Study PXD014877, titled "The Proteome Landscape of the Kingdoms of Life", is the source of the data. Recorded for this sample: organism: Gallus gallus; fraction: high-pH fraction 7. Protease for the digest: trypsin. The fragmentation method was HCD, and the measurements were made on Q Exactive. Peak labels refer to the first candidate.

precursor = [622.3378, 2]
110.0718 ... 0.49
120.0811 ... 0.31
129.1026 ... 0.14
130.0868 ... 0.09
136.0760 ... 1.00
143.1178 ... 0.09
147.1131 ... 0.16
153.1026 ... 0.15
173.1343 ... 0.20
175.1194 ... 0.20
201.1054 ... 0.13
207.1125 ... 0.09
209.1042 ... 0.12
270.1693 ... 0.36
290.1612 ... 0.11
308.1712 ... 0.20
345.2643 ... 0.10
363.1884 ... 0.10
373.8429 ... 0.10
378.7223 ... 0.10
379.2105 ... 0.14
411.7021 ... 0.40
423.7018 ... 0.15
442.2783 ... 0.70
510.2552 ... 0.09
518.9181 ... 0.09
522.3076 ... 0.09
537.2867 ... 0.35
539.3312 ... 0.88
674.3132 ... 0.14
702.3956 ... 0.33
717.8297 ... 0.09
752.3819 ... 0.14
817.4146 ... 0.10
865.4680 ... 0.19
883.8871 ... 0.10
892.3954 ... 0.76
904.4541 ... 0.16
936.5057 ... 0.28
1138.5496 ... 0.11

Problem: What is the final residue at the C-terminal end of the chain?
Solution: K = lysine.

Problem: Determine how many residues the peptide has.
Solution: 11 residues.

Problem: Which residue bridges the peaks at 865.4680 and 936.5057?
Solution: Measured gap 71.0377 versus residue mass 71.0371: a match to alanine (A).

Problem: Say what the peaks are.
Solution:
imm H	110.07
imm F	120.08
y1-H2O	129.10
y1-NH3	130.09
a2	143.12
y1	147.11
b2-H2O	153.10
b3-H2O	290.16
b3	308.17
y3	363.19
b4	379.21
y4	510.26
y9++	537.29
y6	752.38
y7	865.47
y8	936.51

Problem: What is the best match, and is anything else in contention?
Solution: GIHALIEFSEK
Certainty: confident

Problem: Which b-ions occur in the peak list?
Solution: b3 and b4.